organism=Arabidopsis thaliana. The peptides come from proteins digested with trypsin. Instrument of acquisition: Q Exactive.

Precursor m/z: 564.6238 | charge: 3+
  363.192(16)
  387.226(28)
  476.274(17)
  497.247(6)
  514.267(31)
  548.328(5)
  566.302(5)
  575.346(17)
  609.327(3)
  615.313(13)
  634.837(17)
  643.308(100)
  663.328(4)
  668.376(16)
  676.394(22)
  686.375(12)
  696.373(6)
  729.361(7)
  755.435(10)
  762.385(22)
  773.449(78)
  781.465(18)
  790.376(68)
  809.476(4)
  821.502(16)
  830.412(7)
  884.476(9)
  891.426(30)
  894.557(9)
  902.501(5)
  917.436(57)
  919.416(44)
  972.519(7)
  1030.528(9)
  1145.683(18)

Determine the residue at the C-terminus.
The residue is lysine (K).

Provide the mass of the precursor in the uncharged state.
With 1.00728 as the proton mass, (m/z − 1.00728) × 3 = 1690.850 Da.

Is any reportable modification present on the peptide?
No, there is none to report.

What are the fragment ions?
643.308 b5, 773.449 y7, 790.376 b6, 919.416 b7, 514.267 b4, 891.426 a7, 387.226 y7²⁺, 762.385 a6, 676.394 y6, 575.346 y5, 476.274 y4, 363.192 y3, 615.313 a5, 755.435 y7-H2O, 884.476 y8-H2O, 497.247 b4-NH3, 902.501 y8

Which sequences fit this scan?
RLEDEFEPTVLSEK
Confidence: 99%

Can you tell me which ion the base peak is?
At m/z 643.308 the ion is b5, which denotes the first 5 residues (RLEDE), charge 1+.

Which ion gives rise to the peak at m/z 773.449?
Peak m/z 773.449 -> y7: the last 7 residues (PTVLSEK), charge 1+.

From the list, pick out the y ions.
y3, y4, y5, y6, y7 and y8.

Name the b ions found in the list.
b4, b5, b6 and b7.